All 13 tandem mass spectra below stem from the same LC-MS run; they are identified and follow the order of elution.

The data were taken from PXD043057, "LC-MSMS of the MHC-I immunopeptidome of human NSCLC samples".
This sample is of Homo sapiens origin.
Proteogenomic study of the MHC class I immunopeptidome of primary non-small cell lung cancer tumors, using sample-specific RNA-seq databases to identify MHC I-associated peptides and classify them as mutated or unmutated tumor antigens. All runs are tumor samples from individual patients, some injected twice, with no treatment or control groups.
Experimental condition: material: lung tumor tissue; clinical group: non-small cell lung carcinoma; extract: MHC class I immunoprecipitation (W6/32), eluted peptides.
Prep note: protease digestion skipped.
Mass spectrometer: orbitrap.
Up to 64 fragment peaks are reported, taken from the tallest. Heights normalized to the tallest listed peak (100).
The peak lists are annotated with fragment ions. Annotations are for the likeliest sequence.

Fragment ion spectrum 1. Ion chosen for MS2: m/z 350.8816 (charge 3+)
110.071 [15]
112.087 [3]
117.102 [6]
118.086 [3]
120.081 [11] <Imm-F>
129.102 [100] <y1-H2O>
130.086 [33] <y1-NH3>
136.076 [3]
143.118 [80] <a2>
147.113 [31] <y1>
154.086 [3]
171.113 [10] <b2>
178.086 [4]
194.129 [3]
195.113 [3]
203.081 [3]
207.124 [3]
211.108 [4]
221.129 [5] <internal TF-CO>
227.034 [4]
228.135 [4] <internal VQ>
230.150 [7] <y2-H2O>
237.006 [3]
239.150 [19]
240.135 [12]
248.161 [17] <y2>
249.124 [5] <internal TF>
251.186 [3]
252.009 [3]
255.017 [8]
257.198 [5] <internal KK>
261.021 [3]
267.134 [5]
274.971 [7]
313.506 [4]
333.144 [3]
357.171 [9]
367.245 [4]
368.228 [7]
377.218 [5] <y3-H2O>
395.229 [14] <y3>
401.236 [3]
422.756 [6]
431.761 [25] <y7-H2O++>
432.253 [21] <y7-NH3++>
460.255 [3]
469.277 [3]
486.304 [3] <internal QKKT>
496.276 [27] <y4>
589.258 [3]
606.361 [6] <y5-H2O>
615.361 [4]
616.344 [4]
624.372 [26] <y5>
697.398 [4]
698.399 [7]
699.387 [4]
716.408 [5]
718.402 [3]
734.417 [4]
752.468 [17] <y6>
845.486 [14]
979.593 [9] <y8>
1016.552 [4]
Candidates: {"AVQKKTFTK": "near certain"}
Mods: none
Cleavages seen: 8 of 8
Precursor neutral mass: 1049.623 Da

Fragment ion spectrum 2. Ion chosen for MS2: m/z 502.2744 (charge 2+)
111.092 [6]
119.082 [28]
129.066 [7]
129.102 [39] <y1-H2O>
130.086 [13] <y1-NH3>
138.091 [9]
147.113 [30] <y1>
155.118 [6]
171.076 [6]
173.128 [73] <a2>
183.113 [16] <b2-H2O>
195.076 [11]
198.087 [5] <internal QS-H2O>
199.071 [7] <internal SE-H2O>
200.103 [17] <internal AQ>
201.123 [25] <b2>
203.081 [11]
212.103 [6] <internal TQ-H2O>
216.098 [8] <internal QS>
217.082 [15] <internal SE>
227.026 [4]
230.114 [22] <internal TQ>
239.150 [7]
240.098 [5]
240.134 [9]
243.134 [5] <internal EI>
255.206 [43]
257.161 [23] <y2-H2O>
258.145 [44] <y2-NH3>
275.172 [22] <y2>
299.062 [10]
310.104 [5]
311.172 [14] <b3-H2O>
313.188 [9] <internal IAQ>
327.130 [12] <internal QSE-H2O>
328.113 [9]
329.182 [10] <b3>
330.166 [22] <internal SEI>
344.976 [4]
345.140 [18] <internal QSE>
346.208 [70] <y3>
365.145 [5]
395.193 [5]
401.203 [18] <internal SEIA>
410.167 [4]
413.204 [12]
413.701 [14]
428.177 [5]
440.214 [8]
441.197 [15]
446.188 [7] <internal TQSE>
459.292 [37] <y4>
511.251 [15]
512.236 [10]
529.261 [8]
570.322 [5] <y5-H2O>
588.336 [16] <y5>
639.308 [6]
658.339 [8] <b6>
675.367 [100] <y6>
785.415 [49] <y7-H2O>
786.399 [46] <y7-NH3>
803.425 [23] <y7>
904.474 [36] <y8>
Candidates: {"VTQSEIAQK": "near certain"}
Mods: none
Cleavages seen: 8 of 8
From protein: Alpha-parvin (PARVA, Q9NVD7)
Species: Homo sapiens
Precursor neutral mass: 1002.534 Da

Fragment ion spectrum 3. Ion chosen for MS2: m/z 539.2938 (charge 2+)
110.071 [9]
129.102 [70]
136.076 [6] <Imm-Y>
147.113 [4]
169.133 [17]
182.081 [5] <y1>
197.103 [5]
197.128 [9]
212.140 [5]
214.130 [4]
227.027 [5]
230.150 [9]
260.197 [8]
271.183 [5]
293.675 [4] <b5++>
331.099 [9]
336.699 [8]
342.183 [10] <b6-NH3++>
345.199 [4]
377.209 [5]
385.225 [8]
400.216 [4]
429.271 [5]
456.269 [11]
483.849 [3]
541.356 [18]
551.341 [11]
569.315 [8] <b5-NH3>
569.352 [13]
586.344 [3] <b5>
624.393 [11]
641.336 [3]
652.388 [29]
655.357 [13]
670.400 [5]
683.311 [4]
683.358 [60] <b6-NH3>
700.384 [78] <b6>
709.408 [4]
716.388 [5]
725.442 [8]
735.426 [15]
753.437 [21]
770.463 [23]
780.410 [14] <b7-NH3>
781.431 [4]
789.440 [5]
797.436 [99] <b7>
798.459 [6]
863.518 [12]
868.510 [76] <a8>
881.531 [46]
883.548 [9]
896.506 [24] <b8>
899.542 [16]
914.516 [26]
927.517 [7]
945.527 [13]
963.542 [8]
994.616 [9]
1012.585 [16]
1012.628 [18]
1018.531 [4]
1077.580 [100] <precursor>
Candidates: {"RRTTANPVY": "very likely"}
Mods: none
Cleavages seen: 4 of 8
From protein: PHD finger protein 21A (PHF21A, Q96BD5)
Species: Homo sapiens
Precursor neutral mass: 1076.573 Da

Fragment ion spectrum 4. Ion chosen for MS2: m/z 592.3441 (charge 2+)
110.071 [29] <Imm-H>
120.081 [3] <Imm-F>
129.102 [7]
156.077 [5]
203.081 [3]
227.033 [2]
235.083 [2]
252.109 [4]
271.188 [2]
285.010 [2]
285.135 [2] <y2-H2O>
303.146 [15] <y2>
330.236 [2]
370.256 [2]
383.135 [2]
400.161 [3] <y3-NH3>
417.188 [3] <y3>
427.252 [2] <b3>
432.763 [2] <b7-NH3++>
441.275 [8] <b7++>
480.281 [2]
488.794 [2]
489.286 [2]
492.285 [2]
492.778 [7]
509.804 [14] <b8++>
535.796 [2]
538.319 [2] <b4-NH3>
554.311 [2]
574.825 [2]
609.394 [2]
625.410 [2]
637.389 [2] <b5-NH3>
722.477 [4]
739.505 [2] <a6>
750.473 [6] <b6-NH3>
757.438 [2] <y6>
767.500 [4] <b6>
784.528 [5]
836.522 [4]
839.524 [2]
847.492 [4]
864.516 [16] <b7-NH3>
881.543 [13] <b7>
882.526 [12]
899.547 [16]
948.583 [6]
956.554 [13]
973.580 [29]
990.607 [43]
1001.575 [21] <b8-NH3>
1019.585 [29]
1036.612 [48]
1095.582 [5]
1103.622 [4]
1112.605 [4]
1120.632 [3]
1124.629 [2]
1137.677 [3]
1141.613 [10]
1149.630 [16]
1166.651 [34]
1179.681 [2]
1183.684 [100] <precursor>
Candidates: {"RRNKVLNHF": "near certain"}
Mods: none
Cleavages seen: 4 of 8
From protein: General transcription factor IIF subunit 1 (GTF2F1, P35269)
Species: Homo sapiens
Precursor neutral mass: 1182.674 Da

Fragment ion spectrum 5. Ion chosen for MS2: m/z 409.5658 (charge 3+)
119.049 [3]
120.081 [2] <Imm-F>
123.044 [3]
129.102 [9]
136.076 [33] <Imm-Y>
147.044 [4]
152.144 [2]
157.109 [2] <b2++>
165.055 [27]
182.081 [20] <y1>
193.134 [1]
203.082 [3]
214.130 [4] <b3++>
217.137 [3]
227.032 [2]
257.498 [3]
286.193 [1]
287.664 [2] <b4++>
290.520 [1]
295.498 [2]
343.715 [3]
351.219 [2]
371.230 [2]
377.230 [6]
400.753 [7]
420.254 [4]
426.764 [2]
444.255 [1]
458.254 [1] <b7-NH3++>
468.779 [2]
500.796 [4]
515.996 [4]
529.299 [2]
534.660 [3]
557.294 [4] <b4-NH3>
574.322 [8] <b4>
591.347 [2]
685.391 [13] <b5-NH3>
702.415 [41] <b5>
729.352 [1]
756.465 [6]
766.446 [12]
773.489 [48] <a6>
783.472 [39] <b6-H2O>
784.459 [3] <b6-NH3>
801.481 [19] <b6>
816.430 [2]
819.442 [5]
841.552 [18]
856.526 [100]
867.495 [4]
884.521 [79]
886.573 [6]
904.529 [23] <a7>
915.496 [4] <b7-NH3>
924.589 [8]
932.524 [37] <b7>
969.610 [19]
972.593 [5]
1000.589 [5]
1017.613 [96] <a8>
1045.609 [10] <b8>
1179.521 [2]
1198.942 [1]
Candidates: {"RRNFKVMIY": "near certain"}
Mods: none
Cleavages seen: 7 of 8
From protein: Caveolae-associated protein 1 (CAVIN1, Q6NZI2)
Species: Homo sapiens
Precursor neutral mass: 1225.676 Da

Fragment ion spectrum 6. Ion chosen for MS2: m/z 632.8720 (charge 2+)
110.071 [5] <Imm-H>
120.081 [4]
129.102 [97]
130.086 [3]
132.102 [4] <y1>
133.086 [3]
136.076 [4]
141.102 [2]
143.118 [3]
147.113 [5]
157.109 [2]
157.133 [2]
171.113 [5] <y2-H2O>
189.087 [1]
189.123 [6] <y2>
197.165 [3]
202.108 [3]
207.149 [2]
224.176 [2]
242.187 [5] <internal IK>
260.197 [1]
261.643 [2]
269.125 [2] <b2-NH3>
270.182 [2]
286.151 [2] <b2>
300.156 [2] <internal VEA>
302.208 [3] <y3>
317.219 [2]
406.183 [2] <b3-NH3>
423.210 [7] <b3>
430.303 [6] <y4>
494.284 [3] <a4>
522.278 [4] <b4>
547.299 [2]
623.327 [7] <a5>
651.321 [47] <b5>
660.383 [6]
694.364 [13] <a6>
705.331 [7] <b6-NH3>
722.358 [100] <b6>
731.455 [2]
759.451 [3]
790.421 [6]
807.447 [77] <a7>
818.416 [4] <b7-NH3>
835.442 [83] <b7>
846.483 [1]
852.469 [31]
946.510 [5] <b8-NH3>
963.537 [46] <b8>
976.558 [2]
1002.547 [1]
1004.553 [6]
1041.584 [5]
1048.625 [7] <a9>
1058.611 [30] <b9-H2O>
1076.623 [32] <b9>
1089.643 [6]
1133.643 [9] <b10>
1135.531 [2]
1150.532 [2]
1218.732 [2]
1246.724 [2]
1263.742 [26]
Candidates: {"REHVEAIKIGL": "near certain"}
Mods: none
Cleavages seen: 9 of 10
From protein: Outer kinetochore KNL1 complex subunit ZWINT (ZWINT, O95229)
Species: Homo sapiens
Precursor neutral mass: 1263.729 Da

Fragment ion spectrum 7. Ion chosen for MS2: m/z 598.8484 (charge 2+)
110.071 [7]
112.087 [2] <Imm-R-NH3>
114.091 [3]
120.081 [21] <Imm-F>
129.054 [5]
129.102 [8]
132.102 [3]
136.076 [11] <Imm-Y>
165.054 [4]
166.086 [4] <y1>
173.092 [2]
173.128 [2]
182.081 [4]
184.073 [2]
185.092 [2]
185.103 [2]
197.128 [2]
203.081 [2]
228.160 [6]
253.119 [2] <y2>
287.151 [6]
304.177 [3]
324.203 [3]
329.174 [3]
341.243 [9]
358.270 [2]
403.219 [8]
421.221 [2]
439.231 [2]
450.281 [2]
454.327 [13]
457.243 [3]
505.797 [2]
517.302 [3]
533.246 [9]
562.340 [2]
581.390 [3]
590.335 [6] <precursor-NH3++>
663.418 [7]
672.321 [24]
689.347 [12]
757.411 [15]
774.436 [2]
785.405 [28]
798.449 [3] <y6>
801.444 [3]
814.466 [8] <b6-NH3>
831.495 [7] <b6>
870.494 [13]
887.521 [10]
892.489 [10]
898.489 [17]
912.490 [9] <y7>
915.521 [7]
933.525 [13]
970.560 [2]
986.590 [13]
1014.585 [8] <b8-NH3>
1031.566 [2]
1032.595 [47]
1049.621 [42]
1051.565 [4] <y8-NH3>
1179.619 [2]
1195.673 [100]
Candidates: {"KRNYIRLSF": "very likely"}
Mods: none
Cleavages seen: 5 of 8
From protein: DNA polymerase epsilon catalytic subunit A (POLE, Q07864)
Species: Homo sapiens
Precursor neutral mass: 1195.682 Da

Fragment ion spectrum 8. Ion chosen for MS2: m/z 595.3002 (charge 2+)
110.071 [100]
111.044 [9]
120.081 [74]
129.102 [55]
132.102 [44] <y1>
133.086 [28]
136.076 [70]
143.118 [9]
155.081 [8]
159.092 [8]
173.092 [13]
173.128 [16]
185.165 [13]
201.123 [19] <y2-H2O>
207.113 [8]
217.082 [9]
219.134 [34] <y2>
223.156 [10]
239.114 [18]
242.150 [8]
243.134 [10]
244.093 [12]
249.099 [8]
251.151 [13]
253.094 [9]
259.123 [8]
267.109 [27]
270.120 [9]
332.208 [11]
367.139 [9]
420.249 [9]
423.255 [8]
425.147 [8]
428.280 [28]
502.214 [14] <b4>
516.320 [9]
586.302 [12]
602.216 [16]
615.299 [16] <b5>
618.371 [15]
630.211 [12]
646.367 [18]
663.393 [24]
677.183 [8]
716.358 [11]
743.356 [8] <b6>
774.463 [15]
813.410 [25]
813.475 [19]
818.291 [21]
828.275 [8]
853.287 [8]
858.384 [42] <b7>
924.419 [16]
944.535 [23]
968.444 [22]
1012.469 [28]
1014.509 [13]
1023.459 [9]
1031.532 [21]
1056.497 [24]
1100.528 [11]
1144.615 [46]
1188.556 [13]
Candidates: {"KEDEIQDISL": "near certain"}
Mods: none
Cleavages seen: 6 of 9
From protein: Pericentrin (PCNT, O95613)
Species: Homo sapiens
Precursor neutral mass: 1188.586 Da

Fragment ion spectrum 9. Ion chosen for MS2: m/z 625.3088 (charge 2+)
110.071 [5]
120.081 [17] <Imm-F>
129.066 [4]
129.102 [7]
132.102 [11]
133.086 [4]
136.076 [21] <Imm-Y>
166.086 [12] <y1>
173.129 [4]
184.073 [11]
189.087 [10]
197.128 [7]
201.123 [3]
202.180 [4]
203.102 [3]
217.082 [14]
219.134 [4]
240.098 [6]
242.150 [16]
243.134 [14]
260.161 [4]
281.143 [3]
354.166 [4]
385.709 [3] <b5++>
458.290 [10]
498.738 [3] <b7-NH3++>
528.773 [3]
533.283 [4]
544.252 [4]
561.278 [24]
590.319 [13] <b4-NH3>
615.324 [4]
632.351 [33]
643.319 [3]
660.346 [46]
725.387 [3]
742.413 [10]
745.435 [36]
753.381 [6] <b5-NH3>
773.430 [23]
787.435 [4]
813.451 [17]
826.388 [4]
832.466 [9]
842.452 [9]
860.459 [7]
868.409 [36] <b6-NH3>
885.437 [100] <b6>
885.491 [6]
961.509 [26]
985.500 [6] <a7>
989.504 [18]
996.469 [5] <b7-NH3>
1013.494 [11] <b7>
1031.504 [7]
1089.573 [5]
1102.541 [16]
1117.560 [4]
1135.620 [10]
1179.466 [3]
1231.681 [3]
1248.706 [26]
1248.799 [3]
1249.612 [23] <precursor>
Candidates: {"RRFFYDQAF": "near certain"}
Mods: none
Cleavages seen: 4 of 8
From protein: Glycine--tRNA ligase (GARS1, P41250)
Species: Homo sapiens
Precursor neutral mass: 1248.603 Da

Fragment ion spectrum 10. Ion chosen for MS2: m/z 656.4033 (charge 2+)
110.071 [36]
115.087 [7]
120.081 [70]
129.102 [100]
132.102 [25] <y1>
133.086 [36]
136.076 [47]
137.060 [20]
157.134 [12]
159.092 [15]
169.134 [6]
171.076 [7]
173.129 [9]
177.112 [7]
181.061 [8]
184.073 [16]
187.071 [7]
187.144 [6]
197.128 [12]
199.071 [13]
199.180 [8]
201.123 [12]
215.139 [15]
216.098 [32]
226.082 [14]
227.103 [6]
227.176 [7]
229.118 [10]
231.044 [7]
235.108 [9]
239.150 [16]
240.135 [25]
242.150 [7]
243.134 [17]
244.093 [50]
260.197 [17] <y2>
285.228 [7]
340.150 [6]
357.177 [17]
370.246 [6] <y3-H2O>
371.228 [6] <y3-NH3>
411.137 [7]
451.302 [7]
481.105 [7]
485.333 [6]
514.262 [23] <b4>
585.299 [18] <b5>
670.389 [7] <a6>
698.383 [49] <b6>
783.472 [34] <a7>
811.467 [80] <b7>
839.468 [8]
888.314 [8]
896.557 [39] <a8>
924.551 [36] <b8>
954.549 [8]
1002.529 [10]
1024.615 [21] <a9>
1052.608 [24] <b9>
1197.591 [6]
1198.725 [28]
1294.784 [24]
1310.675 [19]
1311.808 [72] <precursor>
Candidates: {"RELDALLIQKL": "near certain"}
Mods: none
Cleavages seen: 7 of 10
From protein: Protein PRR14L (PRR14L, Q5THK1)
Species: Homo sapiens
Precursor neutral mass: 1310.792 Da

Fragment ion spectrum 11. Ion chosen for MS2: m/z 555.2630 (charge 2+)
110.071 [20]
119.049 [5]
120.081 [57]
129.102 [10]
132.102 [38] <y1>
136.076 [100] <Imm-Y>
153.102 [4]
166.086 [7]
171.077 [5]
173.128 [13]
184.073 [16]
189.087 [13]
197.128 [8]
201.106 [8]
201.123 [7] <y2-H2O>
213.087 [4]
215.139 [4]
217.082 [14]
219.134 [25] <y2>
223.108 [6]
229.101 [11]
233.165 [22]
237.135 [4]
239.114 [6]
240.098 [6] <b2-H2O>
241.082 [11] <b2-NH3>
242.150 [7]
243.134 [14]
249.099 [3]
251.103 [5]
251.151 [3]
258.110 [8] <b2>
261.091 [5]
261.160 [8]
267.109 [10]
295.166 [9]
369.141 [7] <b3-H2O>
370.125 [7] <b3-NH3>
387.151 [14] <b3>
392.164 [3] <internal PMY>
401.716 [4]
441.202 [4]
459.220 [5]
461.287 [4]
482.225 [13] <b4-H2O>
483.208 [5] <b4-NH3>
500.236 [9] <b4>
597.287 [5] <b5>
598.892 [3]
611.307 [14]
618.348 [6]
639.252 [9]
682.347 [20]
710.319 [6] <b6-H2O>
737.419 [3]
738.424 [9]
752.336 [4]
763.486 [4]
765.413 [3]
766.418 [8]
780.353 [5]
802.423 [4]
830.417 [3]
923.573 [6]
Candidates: {"QEELPMYSL": "near certain"}
Mods: none
Cleavages seen: 6 of 8
From protein: Ubiquitin-conjugating enzyme E2 variant 3 (UEVLD, Q8IX04)
Species: Homo sapiens
Precursor neutral mass: 1108.511 Da

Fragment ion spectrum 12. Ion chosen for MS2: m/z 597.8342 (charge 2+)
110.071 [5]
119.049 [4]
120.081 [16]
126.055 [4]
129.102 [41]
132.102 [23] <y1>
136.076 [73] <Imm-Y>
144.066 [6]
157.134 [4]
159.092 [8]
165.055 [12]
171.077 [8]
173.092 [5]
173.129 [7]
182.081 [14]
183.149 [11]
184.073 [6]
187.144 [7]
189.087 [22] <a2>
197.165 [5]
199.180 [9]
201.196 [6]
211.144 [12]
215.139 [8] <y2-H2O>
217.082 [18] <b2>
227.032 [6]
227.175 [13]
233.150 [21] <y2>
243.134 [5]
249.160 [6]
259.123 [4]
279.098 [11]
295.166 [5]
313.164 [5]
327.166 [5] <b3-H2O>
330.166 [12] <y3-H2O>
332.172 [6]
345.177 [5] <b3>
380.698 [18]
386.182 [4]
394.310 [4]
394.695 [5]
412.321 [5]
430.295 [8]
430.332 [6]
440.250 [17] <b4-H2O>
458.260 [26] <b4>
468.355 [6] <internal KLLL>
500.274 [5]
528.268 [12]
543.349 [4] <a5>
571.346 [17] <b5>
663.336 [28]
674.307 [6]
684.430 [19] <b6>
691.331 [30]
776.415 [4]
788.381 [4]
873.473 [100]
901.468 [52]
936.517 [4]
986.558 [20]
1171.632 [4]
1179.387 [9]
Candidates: {"SEKLLLYDTL": "near certain"}
Mods: none
Cleavages seen: 7 of 9
From protein: Breast cancer metastasis-suppressor 1 (BRMS1, Q9HCU9)
Species: Homo sapiens
Precursor neutral mass: 1193.654 Da
Likely co-fragmented peptide: GRWQYPLIY [z=2] - y1 182.081, y2 295.166, b4 528.268, b5 691.331, b6 788.381, b7 901.468

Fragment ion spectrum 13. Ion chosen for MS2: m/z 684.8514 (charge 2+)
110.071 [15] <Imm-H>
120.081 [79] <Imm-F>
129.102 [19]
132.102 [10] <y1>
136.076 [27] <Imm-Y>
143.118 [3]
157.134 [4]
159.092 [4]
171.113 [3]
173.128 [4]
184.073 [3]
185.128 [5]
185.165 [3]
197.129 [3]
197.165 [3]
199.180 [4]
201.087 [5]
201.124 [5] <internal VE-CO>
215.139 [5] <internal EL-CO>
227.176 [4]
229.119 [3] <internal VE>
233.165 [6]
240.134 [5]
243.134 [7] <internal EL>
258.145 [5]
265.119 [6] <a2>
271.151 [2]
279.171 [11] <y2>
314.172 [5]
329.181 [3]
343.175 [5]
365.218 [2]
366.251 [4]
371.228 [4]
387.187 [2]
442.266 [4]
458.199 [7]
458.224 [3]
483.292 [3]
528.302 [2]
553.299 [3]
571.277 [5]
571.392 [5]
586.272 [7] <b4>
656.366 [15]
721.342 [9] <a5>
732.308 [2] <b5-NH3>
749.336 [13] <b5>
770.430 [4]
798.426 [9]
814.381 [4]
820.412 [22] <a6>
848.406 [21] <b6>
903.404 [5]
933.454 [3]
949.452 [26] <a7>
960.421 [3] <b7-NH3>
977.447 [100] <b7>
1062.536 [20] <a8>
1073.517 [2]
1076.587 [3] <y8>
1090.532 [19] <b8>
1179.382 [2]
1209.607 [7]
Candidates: {"YEHRYVELFL": "near certain"}
Mods: none
Cleavages seen: 7 of 9
From protein: Heterogeneous nuclear ribonucleoprotein H (HNRNPH1, P31943)
Species: Homo sapiens
Precursor neutral mass: 1367.688 Da